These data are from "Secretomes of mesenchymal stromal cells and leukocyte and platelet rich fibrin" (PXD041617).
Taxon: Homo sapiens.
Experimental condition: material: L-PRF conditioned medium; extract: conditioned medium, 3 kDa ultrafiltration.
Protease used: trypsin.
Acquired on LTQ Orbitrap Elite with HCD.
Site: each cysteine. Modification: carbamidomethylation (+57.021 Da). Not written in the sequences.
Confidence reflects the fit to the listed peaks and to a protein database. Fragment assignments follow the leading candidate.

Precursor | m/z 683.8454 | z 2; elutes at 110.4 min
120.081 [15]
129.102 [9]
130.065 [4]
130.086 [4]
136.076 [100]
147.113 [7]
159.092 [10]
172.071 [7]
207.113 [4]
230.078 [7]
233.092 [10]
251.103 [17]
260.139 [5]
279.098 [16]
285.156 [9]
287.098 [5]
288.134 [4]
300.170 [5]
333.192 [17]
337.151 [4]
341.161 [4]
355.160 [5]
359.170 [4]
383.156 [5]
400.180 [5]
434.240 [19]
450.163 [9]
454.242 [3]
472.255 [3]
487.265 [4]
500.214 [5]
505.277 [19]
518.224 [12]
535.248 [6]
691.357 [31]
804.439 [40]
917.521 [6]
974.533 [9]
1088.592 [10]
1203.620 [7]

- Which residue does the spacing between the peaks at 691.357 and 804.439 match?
  Between the peaks lies a gap of 113.082, matching leucine or isoleucine (L/I), for which the residue mass is 113.084.

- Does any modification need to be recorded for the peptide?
  Nope.

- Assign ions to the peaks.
  immonium Y = 136.076; y6 = 804.439; y5 = 691.357; y3 = 434.240; y4 = 505.277; a2 = 251.103; y2 = 333.192; b2 = 279.098; immonium W = 159.092; y9 = 1088.592; int(NGI) = 285.156; y1-H2O = 129.102; b4 = 450.163; y10 = 1203.620; y1 = 147.113; int(DN) = 230.078; int(NG) = 172.071; y7 = 917.521; int(IW) = 300.170; int(DNGI) = 400.180; int(DNG) = 287.098; int(TW-CO) = 260.139; y1-NH3 = 130.086; int(WAT) = 359.170; y4-H2O = 487.265; int(WAT-H2O) = 341.161; int(TW) = 288.134; int(IWAT) = 472.255

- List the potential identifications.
  YDNGIIWATWK [firm]

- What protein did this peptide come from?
  Fibrinogen gamma chain (FGG, P02679), residues 389 to 399.